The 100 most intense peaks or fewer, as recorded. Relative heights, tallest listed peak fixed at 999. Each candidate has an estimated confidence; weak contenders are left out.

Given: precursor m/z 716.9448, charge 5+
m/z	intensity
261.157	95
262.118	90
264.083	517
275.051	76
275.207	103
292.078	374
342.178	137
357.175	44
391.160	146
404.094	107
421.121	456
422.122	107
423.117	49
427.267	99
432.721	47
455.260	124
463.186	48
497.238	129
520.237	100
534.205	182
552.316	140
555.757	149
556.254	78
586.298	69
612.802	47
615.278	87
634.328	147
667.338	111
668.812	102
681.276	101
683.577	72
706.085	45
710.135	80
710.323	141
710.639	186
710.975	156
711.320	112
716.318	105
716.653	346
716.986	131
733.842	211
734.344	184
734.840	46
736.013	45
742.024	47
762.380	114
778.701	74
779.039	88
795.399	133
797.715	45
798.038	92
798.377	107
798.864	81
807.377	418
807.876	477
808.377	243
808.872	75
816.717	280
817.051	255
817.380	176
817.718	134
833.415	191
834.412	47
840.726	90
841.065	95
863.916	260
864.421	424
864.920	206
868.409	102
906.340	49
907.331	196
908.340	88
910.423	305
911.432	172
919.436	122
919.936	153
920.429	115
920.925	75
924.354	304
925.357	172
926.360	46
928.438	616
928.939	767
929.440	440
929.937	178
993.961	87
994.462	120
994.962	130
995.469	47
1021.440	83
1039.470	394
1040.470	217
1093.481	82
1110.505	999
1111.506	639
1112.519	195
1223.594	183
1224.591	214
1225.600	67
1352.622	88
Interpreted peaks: [(261.157, "y2"), (634.328, "y5"), (762.380, "y6"), (833.415, "y7"), (864.421, "b7"), (432.721, "b7²⁺"), (497.238, "b8²⁺"), (668.812, "b11²⁺"), (736.013, "b18³⁺"), (778.701, "b19³⁺"), (797.715, "b20³⁺"), (1224.591, "b21²⁺"), (816.717, "b21³⁺"), (779.039, "b19³⁺ M+1"), (817.051, "b21³⁺ M+1"), (817.380, "b21³⁺ M+2"), (817.718, "b21³⁺ M+3"), (834.412, "y7 M+1")]
Best match: ARQELEHELDDLNERLDEQGGATQAQMELNK
Confidence: 0.99
Molecular formula: C146H238N46O57S; Calculated mass: 3579.6860 Da; Cleavages seen: 11 of 30; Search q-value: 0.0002; Residues the ladder does not order: A1-H7, L9-D11, L12-E18, A22-Q24, M27-L29, N30-K31

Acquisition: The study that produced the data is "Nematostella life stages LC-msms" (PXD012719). Source species: Nematostella vectensis. The protease used was trypsin. The instrument in this experiment was Q Exactive; ions were fragmented by HCD.